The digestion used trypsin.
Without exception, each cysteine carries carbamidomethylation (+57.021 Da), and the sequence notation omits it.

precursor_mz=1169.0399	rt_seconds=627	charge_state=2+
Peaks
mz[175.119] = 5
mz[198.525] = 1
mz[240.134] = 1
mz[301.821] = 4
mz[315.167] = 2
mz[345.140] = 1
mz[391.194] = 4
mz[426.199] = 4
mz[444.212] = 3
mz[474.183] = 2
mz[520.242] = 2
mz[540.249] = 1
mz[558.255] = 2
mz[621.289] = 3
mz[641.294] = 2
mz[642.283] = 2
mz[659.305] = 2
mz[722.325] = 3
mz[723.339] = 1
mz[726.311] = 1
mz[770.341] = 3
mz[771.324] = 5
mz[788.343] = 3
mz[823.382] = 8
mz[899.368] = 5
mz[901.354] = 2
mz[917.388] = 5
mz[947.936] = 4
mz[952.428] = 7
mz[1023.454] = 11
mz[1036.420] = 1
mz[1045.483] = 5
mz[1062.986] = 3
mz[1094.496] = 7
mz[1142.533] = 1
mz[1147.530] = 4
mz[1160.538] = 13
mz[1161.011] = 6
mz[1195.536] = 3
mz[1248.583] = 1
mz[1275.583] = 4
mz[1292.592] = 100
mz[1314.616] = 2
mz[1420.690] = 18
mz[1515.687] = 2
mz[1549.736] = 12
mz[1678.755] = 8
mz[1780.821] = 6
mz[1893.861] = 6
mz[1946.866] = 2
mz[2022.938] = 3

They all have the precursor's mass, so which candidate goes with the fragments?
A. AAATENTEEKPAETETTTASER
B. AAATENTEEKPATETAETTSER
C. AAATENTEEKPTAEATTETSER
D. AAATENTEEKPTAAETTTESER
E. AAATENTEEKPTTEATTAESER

It's D: AAATENTEEKPTAAETTTESER.

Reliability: secure, 99%
Annotated peaks:
m/z 1292.59: y12
m/z 1420.69: y13
m/z 1160.54: precursor-NH3++
m/z 1549.74: y14
m/z 1023.45: y9
m/z 823.38: y7
m/z 1678.76: y15
m/z 952.43: y8
m/z 1094.50: y10
m/z 1893.86: y17
m/z 771.32: b8-NH3
m/z 917.39: b9
m/z 899.37: b9-H2O
m/z 175.12: y1
m/z 1045.48: b10
m/z 391.19: y3
m/z 426.20: b5-H2O
m/z 1275.58: y12-NH3
m/z 621.29: y5
m/z 1195.54: y11
m/z 2022.94: y18
m/z 722.33: y6
m/z 770.34: b8-H2O
m/z 788.34: b8
m/z 444.21: b5
m/z 641.29: b7-H2O
m/z 659.31: b7
m/z 315.17: b4
m/z 642.28: b7-NH3
m/z 474.18: int(ENTE)
m/z 558.26: b6
m/z 520.24: y4
m/z 1946.87: b19
m/z 1314.62: b13
m/z 540.25: b6-H2O
m/z 345.14: int(TEN)
m/z 1142.53: b11